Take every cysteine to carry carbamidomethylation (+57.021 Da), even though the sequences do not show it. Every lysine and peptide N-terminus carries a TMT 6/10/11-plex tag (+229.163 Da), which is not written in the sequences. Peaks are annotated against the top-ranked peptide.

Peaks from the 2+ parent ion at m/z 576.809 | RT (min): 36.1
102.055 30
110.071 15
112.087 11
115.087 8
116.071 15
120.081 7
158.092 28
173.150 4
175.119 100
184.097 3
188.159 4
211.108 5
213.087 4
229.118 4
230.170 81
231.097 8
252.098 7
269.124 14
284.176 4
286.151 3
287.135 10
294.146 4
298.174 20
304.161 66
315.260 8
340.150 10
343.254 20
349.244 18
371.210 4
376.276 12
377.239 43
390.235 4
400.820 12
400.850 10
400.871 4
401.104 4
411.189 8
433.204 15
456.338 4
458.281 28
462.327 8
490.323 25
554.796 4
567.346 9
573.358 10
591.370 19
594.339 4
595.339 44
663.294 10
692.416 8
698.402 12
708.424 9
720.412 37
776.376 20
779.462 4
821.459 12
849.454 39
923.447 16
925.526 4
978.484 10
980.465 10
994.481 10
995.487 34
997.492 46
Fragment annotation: 102.055 (Imm-E) | 112.087 (Imm-R-NH3) | 120.081 (Imm-F) | 158.092 (y_1-NH3) | 175.119 (y_1) | 213.087 (internal-TE-H2O) | 230.170 (tag ion) | 231.097 (internal-TE) | 286.151 (y_2-H2O) | 287.135 (y_2-NH3) | 304.161 (y_2) | 349.244 (a_1) | 377.239 (b_1) | 433.204 (y_3) | 462.327 (a_2) | 490.323 (b_2) | 573.358 (b_3-H2O) | 591.370 (b_3) | 663.294 (y_5) | 692.416 (a_4) | 720.412 (b_4) | 776.376 (y_6) | 821.459 (a_5) | 849.454 (b_5)
Best hit: FITEEER
Confidence in the match: 99%
Chemical formula: C48[13C]4H82N11[15N]O17 | From protein: Aspartate--tRNA ligase, mitochondrial (Dars2, Q3KRD0) | Position in protein: 416-422 | Precursor neutral mass: 1151.603 Da

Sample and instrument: Sample from Rattus norvegicus. The digestion used trypsin. Fragment spectra were generated by HCD and measured on Q Exactive.